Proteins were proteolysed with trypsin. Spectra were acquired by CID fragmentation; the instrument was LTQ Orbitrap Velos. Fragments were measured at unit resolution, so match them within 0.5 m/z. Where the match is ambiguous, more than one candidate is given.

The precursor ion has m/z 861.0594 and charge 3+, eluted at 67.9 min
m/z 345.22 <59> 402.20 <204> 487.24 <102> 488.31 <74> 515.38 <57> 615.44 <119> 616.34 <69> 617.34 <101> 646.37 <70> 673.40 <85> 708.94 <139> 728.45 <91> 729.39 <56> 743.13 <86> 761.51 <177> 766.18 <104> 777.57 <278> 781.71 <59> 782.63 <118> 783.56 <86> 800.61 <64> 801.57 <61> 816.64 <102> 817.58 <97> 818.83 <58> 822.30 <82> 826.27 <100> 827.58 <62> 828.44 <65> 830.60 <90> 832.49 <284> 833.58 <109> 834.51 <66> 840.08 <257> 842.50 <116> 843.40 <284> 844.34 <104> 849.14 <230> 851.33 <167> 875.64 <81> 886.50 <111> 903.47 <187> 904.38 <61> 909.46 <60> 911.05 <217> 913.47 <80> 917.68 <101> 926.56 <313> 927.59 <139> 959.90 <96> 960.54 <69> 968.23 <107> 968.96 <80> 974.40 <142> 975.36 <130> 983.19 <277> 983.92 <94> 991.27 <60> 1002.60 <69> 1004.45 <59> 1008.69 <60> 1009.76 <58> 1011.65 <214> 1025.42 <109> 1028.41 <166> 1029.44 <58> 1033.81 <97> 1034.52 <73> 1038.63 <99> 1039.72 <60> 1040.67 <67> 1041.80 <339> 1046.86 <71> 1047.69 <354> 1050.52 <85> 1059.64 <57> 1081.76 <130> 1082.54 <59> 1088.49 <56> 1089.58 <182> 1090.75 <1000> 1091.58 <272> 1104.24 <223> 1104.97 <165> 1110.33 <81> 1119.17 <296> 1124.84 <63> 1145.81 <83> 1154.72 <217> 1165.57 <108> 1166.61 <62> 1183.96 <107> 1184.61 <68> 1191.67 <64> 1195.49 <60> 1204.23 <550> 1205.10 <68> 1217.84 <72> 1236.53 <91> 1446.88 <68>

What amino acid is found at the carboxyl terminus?
It is arginine (R).

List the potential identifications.
NHSVQM(ox)VDTPGYADFAADMLGAVR
Certainty: good

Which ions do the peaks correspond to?
b20²⁺ at 1090.75, b23²⁺ at 1204.23, b21²⁺ at 1119.17, y8 at 832.49, y15²⁺ at 777.57, b15²⁺ at 840.08, b22²⁺ at 1154.72, b17²⁺ at 911.05, y4 at 402.20, y9 at 903.47, y7 at 761.51, b9 at 1028.41, b13²⁺ at 708.94, y8 iso1 at 833.58, y11 at 1165.57, b14²⁺ at 766.18, b19²⁺ at 1033.81, y12 at 1236.53, b12²⁺ at 673.40, y10 at 1050.52, b16²⁺ at 875.64, y6 at 646.37, y11 iso1 at 1166.61, y9 iso1 at 904.38, y19²⁺ at 1008.69, b8-H2O at 909.46, y3 at 345.22, b9 iso1 at 1029.44, y5 at 515.38

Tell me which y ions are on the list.
y3, y4, y5, y6, y7, y8, y9, y10, y11, y12, y15 and y19.